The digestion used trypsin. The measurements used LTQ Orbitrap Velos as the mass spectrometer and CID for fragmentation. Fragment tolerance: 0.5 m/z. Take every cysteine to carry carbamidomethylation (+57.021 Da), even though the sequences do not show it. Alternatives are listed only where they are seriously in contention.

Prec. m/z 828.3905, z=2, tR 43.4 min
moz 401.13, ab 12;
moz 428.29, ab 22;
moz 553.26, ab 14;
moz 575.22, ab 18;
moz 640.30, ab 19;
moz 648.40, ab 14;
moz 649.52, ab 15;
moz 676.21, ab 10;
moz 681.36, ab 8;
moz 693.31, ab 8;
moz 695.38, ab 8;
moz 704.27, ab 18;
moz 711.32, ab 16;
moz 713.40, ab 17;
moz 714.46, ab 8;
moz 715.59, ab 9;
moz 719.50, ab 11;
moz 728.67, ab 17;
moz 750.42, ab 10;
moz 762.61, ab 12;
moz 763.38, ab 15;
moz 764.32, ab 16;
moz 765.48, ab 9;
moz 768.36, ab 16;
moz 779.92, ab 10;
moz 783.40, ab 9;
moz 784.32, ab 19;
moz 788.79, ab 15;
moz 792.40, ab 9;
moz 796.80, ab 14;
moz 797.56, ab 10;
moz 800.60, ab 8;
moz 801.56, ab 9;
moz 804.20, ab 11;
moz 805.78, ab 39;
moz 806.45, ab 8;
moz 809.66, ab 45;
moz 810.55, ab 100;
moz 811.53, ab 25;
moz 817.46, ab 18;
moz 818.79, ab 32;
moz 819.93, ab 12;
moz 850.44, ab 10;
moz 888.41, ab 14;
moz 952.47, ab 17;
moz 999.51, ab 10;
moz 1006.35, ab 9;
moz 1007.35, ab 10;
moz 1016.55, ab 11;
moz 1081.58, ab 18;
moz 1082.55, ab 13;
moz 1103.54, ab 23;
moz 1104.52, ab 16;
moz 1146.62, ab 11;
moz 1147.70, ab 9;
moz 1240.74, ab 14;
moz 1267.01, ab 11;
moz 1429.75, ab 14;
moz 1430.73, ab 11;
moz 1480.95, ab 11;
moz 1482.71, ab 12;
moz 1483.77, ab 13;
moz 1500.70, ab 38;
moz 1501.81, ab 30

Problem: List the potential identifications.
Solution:
- LSSQHSQALEANYAH - almost certain

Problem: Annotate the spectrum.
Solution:
- 575.22: y5
- 704.27: y6
- 817.46: y7
- 888.41: y8
- 1016.55: y9
- 1103.54: y10
- 553.26: b5
- 640.30: b6
- 768.36: b7
- 952.47: b9
- 1081.58: b10
- 1429.75: b13
- 1500.70: b14
- 750.42: b7-H2O
- 1482.71: b14-H2O
- 1483.77: b14-NH3
- 1082.55: b10 13C
- 1104.52: y10 13C
- 1430.73: b13 13C
- 1501.81: b14 13C

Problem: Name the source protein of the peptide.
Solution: Pyruvate dehydrogenase complex, E1 component, pyruvate dehydrogenase, beta subunit (pdhB, Q1D8Y7), residues 125 to 139.

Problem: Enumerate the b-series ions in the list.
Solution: b5, b6, b7, b9, b10, b13 and b14.

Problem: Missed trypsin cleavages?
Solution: Zero.

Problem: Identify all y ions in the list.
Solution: y5, y6, y7, y8, y9 and y10.